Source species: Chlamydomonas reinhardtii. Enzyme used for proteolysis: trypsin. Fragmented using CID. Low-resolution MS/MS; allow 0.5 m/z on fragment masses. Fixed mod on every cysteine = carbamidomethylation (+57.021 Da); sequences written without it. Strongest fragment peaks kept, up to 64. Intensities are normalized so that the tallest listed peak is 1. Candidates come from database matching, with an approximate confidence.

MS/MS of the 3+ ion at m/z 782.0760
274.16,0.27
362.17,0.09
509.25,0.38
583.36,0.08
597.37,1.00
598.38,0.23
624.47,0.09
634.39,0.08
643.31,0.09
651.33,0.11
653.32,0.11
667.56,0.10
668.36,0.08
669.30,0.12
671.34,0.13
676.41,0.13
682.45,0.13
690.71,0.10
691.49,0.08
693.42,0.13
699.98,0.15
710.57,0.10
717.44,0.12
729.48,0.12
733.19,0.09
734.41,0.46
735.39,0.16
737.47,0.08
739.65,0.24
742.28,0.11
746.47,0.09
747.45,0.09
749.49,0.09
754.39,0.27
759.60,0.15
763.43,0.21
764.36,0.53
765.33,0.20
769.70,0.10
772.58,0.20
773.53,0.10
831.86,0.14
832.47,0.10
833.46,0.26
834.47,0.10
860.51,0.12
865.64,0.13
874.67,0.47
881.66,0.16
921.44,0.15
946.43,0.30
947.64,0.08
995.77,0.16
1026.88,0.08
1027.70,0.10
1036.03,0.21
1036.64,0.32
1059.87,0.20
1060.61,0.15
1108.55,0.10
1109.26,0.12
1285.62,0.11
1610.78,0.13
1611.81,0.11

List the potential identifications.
{"KPEVEVGGESGSEIIVHPPEVR": "very high"}

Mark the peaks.
597.37 → y5
874.67 → b17++
734.41 → y6
946.43 → y8 or y18++
274.16 → y2
833.46 → y7
598.38 → y5 isotope
1036.03 → b20++
881.66 → y17++
995.77 → y19++
735.39 → y6 isotope
699.98 → b14++
831.86 → y16++
1610.78 → b16
682.45 → b6
865.64 → b17-H2O++
1611.81 → b16 isotope
1285.62 → b13
710.57 → y13++
1108.55 → y21++
834.47 → y7 isotope
643.31 → b13++
583.36 → b5
1026.88 → b20-H2O++
634.39 → b13-H2O++

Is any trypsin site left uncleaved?
It has none.